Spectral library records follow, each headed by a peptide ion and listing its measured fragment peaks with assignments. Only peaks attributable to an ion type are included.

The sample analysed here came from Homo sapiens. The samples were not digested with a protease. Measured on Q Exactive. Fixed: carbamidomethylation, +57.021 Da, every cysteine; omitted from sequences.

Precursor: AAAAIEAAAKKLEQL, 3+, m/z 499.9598
115.087 80 a2
132.102 2 y1
143.081 73 b2
157.134 9 internal AI-CO
185.129 9 internal AI
201.087 5 internal EA
214.119 20 b3
242.151 7 y2-H2O
243.133 16 y2-NH3
256.167 6 internal AAI
260.161 5 y2
272.125 5 internal EAA
314.171 7 internal AIE
343.164 8 internal EAAA
385.207 9 internal AAIE
527.286 2 b6
630.382 3 y5
669.894 2 y13-NH3++
758.476 6 y6
829.511 11 y7
900.556 13 y8
971.591 31 y9
1082.625 9 y10-H2O
1100.617 47 y10
1213.709 59 y11
1284.756 57 y12
1355.789 100 y13
1426.825 17 y14
Estimated confidence: secure, 99%